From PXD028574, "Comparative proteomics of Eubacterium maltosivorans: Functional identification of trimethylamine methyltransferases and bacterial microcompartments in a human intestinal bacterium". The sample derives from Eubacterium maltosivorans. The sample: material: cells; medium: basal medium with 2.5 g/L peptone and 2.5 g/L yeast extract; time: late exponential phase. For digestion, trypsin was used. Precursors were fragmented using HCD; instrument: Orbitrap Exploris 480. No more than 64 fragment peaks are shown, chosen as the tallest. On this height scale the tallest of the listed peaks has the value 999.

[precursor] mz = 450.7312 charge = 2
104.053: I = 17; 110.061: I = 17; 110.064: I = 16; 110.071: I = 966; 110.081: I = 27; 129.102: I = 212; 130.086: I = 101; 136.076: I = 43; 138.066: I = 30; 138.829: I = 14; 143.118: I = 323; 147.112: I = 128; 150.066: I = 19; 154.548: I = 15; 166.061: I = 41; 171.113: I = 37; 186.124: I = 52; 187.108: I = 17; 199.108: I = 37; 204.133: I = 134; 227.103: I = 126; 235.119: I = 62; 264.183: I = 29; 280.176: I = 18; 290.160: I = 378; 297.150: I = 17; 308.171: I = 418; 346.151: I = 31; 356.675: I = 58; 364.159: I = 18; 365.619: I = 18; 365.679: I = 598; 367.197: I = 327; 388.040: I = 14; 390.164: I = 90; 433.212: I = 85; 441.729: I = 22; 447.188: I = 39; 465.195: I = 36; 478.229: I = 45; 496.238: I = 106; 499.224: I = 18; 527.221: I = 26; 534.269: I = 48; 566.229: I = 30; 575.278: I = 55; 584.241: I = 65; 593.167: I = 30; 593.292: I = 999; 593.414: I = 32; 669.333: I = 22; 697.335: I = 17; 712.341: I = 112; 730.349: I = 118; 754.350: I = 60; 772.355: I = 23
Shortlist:
* GIHPEYGK | 0.99
Formula: C41H61N11O12
Calculated mass: 899.4501 Da
Mass error: -2.5 ppm
Share of listed intensity explained: 91%
Backbone bonds with an ion: 6 of 7
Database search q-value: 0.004
Interpreted peaks: 110.071 is Imm-H, 129.102 is y(1)-H2O, 130.086 is y(1)-NH3, 136.076 is Imm-Y, 143.118 is a(2), 147.112 is y(1), 171.113 is b(2), 186.124 is y(2)-H2O, 187.108 is y(2)-NH3, 199.108 is internal PE-CO, 204.133 is y(2), 227.103 is internal PE, 235.119 is internal HP, 280.176 is a(3), 290.160 is b(3)-H2O, 297.150 is y(5)²⁺, 308.171 is b(3), 346.151 is internal HPE-H2O, 356.675 is y(6)-H2O²⁺, 364.159 is internal HPE, 365.679 is y(6)²⁺, 367.197 is y(3), 390.164 is internal PEY, 441.729 is precursor-H2O²⁺, 447.188 is internal PEYG, 478.229 is y(4)-H2O, 496.238 is y(4), 527.221 is internal HPEY, 534.269 is b(5), 575.278 is y(5)-H2O, 593.292 is y(5), 669.333 is a(6), 697.335 is b(6), 712.341 is y(6)-H2O, 730.349 is y(6), 754.350 is b(7)